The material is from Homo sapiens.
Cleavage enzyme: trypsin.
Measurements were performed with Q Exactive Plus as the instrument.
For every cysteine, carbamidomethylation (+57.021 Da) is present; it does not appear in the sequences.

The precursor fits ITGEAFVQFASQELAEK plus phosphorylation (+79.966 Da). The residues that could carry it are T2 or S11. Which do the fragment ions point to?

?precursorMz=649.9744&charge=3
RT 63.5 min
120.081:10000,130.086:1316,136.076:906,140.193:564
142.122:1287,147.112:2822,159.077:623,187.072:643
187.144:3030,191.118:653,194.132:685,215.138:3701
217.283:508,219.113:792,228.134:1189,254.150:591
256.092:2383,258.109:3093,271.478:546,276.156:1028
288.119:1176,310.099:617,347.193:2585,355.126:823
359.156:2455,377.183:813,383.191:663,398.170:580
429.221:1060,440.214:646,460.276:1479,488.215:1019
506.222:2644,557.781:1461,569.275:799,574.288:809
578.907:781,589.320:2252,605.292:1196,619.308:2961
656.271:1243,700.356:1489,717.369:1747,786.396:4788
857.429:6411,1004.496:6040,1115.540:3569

The modification is on S11: ITGEAFVQFAS(+79.97)QELAEK. S11 fits b2 at 215.138 and b6 at 619.308; the alternative, T2, fails to.

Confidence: 99%
Fragment ions: 147.112 y1, 276.156 y2, 347.193 y3, 460.276 y4, 589.320 y5, 717.369 y6, 215.138 b2, 619.308 b6, 130.086 y1-NH3, 786.396 y7-H3PO4, 857.429 y8-H3PO4, 429.221 y8-H3PO4^2, 1004.496 y9-H3PO4, 254.150 b3-H2O, 383.191 b4-H2O, 187.144 a2, 159.077 internal-TG, 187.072 internal-GE, 191.118 internal-AF-CO, 219.113 internal-AF, 228.134 internal-VQ, 258.109 internal-QE, 288.119 internal-TGE, 359.156 internal-TGEA, 120.081 imm(F)